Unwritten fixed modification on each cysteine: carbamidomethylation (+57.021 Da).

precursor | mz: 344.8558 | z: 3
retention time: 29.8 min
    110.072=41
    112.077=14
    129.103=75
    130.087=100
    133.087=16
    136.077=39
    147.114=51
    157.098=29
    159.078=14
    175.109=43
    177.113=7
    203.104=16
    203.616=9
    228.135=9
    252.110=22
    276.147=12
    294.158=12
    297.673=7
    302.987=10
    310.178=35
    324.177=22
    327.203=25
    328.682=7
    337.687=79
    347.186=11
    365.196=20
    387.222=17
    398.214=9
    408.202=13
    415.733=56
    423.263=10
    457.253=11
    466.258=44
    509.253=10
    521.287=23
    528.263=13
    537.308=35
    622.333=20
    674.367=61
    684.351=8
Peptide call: TTGVHNLYK, 99%
Modifications: none
Monoisotopic mass: 1031.5400 Da
Share of listed intensity explained: 80%
Taxon: Homo sapiens
Neutral mass: 1031.546 Da
Residues whose order the peaks leave open: none
Identified fragments:
    110.072=41 [imm. H]
    112.077=14 [none]
    129.103=75 [y1-H2O]
    130.087=100 [y1-NH3]
    133.087=16 [none]
    136.077=39 [imm. Y]
    147.114=51 [y1]
    157.098=29 [GV internal]
    159.078=14 [TG internal]
    175.109=43 [a2]
    177.113=7 [none]
    203.104=16 [b2]
    203.616=9 [none]
    228.135=9 [NL internal]
    252.110=22 [HN internal]
    276.147=12 [none]
    294.158=12 [GVH internal]
    297.673=7 [none]
    302.987=10 [none]
    310.178=35 [y2]
    324.177=22 [none]
    327.203=25 [none]
    328.682=7 [none]
    337.687=79 [y5++]
    347.186=11 [none]
    365.196=20 [HNL internal]
    387.222=17 [y6++]
    398.214=9 [none]
    408.202=13 [GVHN internal]
    415.733=56 [y7++]
    423.263=10 [y3]
    457.253=11 [y8-H2O++]
    466.258=44 [y8++]
    509.253=10 [none]
    521.287=23 [none]
    528.263=13 [HNLY internal]
    537.308=35 [y4]
    622.333=20 [none]
    674.367=61 [y5]
    684.351=8 [none]

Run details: Derived from Homo sapiens. Fragmentation = HCD.